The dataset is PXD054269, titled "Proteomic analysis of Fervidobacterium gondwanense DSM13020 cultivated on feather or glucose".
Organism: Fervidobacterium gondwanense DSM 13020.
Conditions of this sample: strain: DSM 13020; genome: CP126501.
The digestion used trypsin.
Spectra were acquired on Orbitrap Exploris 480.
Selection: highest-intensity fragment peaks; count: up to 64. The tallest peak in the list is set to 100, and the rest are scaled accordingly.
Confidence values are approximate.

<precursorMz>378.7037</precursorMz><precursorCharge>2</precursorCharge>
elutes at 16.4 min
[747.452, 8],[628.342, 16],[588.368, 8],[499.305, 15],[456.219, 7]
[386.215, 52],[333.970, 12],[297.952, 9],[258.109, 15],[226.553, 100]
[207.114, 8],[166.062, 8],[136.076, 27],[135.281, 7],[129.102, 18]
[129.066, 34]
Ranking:
1. QEIGGPR (confidence 0.55)
2. GAEIPNR (confidence 0.20)
The evidence is split between these peptides.
Measured neutral mass: 755.393 Da
Marked peaks under the best match:
m/z 258.11: b2
m/z 386.22: y4
m/z 499.31: y5
m/z 628.34: y6